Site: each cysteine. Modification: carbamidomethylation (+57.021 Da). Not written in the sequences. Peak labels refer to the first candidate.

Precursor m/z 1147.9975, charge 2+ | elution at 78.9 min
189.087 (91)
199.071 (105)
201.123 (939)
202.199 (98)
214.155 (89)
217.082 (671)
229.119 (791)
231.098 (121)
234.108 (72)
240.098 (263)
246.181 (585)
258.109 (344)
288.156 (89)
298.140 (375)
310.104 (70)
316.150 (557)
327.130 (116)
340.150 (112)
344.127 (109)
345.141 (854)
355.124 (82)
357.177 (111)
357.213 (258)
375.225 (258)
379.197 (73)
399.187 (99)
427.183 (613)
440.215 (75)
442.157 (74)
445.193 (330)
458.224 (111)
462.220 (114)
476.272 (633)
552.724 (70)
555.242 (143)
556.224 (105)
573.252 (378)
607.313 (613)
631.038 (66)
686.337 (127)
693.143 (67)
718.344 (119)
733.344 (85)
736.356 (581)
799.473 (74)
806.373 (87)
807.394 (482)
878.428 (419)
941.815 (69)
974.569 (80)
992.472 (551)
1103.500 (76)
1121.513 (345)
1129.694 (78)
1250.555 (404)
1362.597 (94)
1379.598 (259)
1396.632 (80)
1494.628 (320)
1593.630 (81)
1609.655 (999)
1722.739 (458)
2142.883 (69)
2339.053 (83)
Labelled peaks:
1609.66	y14
201.12	a2
345.14	internal SEQ
229.12	b2
217.08	internal SE
476.27	y4
427.18	b4-H2O
607.31	y5
246.18	y2
736.36	y6
316.15	b3
992.47	y9
807.39	y7
1722.74	y15
878.43	y8
1250.56	y11
573.25	b5
298.14	b3-H2O
1121.51	y10
258.11	internal EQ
445.19	b4
1494.63	y13
240.10	internal EQ-H2O
1379.60	y12
357.21	y3-H2O
375.23	y3
555.24	b5-H2O
686.34	b6
231.10	internal TE
718.34	y6-H2O
327.13	internal SEQ-H2O
357.18	internal QLD
458.22	internal LSEQ
556.22	b5-NH3
199.07	internal SE-H2O
189.09	internal SE-CO
288.16	a3
1103.50	y10-H2O
Proposed peptides:
  DLSEQLDDEEENAAEMTEVK | 99%
Modifications: none
Theoretical neutral mass: 2293.9744 Da
Precursor error: +2.6 ppm
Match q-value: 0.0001
Observed mass: 2293.980 Da

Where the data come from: Protease: trypsin. Note that the instrument was Q Exactive.